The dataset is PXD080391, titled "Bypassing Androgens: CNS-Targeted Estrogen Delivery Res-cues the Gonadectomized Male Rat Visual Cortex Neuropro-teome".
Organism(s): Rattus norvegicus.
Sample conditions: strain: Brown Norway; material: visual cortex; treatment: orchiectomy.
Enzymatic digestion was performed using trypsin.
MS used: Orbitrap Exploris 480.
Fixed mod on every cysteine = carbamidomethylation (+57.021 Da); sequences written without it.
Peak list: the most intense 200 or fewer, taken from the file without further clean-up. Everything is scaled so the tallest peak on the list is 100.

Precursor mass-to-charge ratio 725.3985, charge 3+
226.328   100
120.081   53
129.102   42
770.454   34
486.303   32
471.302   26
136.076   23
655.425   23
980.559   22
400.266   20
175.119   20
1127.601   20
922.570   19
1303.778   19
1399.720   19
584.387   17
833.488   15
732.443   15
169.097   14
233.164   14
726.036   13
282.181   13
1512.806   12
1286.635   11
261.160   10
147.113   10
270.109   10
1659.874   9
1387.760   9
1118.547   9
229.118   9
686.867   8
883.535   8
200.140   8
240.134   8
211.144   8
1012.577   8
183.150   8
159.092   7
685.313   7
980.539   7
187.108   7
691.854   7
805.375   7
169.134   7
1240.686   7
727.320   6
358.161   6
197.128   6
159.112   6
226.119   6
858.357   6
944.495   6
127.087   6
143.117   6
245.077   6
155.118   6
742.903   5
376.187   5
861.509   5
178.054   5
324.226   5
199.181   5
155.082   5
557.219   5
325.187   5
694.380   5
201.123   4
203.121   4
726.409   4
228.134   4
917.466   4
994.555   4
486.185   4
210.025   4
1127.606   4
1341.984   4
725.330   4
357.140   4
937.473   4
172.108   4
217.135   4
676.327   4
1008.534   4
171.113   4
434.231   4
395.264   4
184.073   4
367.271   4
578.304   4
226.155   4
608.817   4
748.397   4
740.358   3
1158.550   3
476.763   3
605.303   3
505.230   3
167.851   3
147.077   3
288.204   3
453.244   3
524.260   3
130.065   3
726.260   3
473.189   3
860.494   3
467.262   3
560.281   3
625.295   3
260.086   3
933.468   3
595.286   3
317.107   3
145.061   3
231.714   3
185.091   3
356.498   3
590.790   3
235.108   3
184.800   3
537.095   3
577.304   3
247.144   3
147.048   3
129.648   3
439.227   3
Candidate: VSPGDSEAKPLIFTFVPTLR
Match probability: 90%
Lower-ranked matches: -
Formula: C101H160N24O29
Calculated monoisotopic mass: 2173.1783 Da
Matched intensity: 22%
Backbone bonds with an ion: 8 of 19
Neutral mass: 2173.174 Da
Residues the ladder does not order: V1-S2, P3-K9, P10-I12, F15-V16, P17-T18
Peak assignments: 120.081 is imm(F) | 159.112 is a2+ | 169.097 is b2-H2O+ | 175.119 is y1+ | 187.108 is b2+ | 260.086 is int. GDS | 270.109 is int. PGD | 288.204 is y2+ | 324.226 is int. PLI | 357.140 is int. SPGD | 486.185 is int. PGDSE | 486.303 is y4+ | 557.219 is int. PGDSEA | 732.443 is y6+ | 833.488 is y7+ | 980.559 is y8+ | 994.555 is y18++ | 1303.778 is y11+